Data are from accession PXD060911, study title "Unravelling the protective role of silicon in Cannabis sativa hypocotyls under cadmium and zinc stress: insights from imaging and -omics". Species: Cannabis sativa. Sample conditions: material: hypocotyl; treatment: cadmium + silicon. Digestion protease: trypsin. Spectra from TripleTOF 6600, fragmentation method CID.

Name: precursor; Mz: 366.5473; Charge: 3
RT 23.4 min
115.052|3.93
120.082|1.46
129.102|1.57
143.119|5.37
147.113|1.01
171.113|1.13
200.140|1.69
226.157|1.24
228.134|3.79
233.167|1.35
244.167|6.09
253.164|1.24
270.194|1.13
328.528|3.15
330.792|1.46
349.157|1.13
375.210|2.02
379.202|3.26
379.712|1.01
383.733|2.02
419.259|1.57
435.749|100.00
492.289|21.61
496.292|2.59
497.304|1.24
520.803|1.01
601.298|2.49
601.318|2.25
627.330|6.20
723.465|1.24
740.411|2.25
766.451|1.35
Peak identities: 115.05 (b2), 129.10 (y1-H2O), 143.12 (internal GI-CO), 147.11 (y1), 171.11 (internal GI), 200.14 (a3), 226.16 (y2-H2O), 228.13 (b3), 244.17 (y2), 270.19 (internal LR), 328.53 (y8+++), 375.21 (y3), 379.20 (y6++), 435.75 (y7++), 492.29 (y8++), 496.29 (internal LRPE), 520.80 (y9++), 601.30 (y5)
Leading candidate: GGILRPEMPK - 0.99
Formula: C48H84N14O13S; Theoretical neutral mass: 1096.6063 Da; Error: +12.5 ppm; Matched intensity: 86%; Cleavages seen: 8 of 9; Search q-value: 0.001; Neutral mass: 1096.620 Da; Residues the ladder does not order: P6-E7